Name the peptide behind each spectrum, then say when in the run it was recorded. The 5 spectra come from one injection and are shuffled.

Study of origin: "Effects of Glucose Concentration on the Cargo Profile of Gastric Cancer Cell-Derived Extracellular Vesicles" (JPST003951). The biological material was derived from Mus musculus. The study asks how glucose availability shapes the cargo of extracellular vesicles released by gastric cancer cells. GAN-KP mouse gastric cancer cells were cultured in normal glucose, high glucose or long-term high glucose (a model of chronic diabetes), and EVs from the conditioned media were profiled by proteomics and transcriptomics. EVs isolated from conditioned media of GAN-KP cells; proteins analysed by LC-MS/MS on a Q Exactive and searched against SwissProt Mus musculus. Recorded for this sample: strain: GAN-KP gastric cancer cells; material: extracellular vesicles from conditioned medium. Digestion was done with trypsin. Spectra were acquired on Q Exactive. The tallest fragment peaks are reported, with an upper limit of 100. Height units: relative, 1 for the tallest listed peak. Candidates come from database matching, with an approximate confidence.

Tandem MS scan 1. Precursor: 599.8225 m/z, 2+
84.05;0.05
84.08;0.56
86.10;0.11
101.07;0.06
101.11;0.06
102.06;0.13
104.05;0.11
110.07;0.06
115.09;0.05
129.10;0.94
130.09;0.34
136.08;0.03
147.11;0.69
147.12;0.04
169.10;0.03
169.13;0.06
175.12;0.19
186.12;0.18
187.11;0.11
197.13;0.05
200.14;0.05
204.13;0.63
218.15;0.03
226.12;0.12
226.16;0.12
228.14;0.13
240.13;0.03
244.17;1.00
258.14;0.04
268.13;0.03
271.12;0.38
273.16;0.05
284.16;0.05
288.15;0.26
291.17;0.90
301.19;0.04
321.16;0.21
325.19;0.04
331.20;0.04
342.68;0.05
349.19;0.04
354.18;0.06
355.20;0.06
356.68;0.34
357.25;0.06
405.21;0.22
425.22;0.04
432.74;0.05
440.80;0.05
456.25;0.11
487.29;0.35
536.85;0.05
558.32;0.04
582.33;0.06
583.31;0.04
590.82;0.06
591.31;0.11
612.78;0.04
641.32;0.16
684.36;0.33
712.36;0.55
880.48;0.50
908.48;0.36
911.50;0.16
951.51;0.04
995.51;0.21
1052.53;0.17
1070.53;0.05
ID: MRPQQAPVSGK (prob. 99%)
Ions assigned: 129.10 = y1-H2O; 291.17 = y3; 147.11 = y1; 204.13 = y2; 84.08 = imm. K-NH3; 712.36 = b6; 880.48 = a8; 271.12 = b2-NH3; 908.48 = b8; 487.29 = y5; 356.68 = b6(2+); 130.09 = y1-NH3; 684.36 = a6; 288.15 = b2; 405.21 = b7(2+); 321.16 = b5(2+); 995.51 = b9; 186.12 = y2-H2O; 1052.53 = b10; 911.50 = y9; 641.32 = b5; 226.12 = int(PQ); 104.05 = imm. M; 591.31 = prec-NH3(2+); 456.25 = y9(2+); 187.11 = y2-NH3; 355.20 = int(APVS); 169.13 = int(PV-CO); 101.07 = imm. Q; 101.11 = imm. K; 590.82 = prec-H2O(2+); 354.18 = int(PQQ); 197.13 = int(PV); 273.16 = y3-H2O; 84.05 = imm. Q-NH3; 284.16 = int(PVS); 425.22 = int(PQQA); 558.32 = y6; 169.10 = int(AP)
RT: 6.6 min

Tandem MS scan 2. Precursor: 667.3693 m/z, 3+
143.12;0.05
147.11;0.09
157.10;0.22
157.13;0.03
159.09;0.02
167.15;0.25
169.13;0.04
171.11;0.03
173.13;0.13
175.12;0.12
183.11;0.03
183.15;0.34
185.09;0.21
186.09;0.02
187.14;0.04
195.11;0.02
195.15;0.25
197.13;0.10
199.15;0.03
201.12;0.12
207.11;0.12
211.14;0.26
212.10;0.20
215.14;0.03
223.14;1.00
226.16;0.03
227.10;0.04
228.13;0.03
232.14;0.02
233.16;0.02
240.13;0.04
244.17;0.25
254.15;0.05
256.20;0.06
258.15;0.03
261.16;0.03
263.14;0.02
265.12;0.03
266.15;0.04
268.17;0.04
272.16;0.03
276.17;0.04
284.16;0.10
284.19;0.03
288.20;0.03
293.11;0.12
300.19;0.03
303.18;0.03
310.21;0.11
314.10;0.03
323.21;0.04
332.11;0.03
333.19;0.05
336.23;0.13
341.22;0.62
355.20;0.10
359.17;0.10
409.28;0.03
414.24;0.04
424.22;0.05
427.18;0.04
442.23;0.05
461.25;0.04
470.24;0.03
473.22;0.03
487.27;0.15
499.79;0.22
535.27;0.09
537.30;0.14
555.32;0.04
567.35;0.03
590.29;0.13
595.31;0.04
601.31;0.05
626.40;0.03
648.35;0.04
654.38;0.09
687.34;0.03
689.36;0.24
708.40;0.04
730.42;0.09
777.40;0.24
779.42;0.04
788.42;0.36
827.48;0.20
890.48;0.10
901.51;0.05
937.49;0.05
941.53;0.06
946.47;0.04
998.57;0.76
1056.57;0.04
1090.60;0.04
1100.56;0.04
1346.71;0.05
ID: SPVASIVYELNPNFKPPK (prob. 99%)
Ions assigned: 341.22 = y3; 244.17 = y2; 157.10 = a2; 185.09 = b2; 827.48 = y7; 487.27 = int(PNFK); 537.30 = b6-H2O; 284.16 = b3; 355.20 = b4; 359.17 = int(PNF); 654.38 = b7; 730.42 = y6; 147.11 = y1; 941.53 = y8; 424.22 = b5-H2O; 254.15 = int(ASI-H2O); 442.23 = b5; 1346.71 = y11; 240.13 = int(VAS-H2O); 414.24 = y7(2+); 555.32 = b6; 266.15 = b3-H2O; 323.21 = y3-H2O; 946.47 = b9; 268.17 = int(PVA); 567.35 = int(PVASIV); 226.16 = y2-H2O; 258.15 = int(VAS); 171.11 = y3(2+); 300.19 = int(SIV); 272.16 = int(ASI)
RT: 51.1 min

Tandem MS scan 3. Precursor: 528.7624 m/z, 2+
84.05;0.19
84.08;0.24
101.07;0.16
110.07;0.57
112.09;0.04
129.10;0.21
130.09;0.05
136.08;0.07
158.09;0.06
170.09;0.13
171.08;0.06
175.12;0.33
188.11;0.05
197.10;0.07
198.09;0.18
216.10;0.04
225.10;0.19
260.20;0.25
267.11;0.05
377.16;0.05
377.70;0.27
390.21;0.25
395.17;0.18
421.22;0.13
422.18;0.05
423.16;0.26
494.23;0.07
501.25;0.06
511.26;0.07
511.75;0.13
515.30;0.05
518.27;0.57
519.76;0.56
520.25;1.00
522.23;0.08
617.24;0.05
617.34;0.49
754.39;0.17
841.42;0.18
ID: QSSHVQSQR (prob. 99%)
Ions assigned: 520.25 = prec-NH3(2+); 518.27 = y4; 110.07 = imm. H; 519.76 = prec-H2O(2+); 617.34 = y5; 175.12 = y1; 377.70 = y6(2+); 423.16 = b4-NH3; 390.21 = y3; 225.10 = int(SH); 84.05 = imm. Q-NH3; 841.42 = y7; 198.09 = b2-H2O; 754.39 = y6; 101.07 = a1; 421.22 = y7(2+); 522.23 = b5-NH3; 197.10 = int(SH-CO); 501.25 = y4-NH3; 158.09 = y1-NH3; 422.18 = b4-H2O; 188.11 = a2; 112.09 = imm. R-NH3; 216.10 = b2
RT: 4.7 min

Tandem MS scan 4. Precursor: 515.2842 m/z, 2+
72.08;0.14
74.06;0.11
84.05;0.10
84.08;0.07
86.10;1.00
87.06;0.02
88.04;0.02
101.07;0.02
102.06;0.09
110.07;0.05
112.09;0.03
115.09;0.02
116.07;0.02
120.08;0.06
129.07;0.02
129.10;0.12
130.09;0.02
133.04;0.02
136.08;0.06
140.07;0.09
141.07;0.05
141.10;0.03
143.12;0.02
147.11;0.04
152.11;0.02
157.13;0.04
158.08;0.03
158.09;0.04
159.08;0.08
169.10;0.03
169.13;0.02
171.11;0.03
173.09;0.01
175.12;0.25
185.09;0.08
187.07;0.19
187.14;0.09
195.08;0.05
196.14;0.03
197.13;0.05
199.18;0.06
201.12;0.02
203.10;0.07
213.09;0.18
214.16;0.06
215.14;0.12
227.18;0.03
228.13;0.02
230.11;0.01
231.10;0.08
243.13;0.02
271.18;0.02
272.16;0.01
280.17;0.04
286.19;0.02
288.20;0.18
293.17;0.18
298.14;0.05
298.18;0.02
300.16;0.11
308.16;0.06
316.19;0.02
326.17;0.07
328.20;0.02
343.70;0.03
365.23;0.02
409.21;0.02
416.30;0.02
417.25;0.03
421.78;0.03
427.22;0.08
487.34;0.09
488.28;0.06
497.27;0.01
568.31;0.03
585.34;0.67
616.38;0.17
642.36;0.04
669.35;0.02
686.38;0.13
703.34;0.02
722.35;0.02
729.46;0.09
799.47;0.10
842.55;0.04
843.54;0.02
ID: ETLTPAELR (prob. 99%)
Ions assigned: 86.10 = imm. L/I; 585.34 = y5; 175.12 = y1; 213.09 = b2-H2O; 288.20 = y2; 293.17 = y5(2+); 686.38 = y6; 215.14 = int(TL); 74.06 = imm. T; 799.47 = y7; 84.05 = imm. E-H2O; 102.06 = a1; 187.14 = int(TL-CO); 231.10 = b2; 427.22 = b4-H2O; 203.10 = a2; 326.17 = b3-H2O; 197.13 = int(TL-H2O); 298.14 = int(PAE); 158.09 = y1-NH3; 141.10 = int(PA-CO); 568.31 = y5-NH3; 169.10 = int(PA); 417.25 = y3; 112.09 = imm. R-NH3; 343.70 = y6(2+); 271.18 = y2-NH3; 316.19 = a3; 669.35 = y6-NH3; 243.13 = int(EL)
RT: 23.0 min

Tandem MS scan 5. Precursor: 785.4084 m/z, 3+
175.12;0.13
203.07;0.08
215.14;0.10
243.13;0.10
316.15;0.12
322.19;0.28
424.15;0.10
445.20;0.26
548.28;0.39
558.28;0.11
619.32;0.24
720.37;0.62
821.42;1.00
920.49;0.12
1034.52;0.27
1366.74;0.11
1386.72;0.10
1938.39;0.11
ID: SDIEILM[Oxidation]EFLLNVTTAPEFR (prob. 99%)
Ions assigned: 821.42 = y7; 720.37 = y6; 548.28 = y4; 322.19 = y2; 1034.52 = y9; 445.20 = b4; 619.32 = y5; 175.12 = y1; 316.15 = b3; 920.49 = y8; 558.28 = b5; 243.13 = int(IE); 424.15 = int(M[Oxidation]EF); 215.14 = int(IE-CO); 203.07 = b2
RT: 90.9 min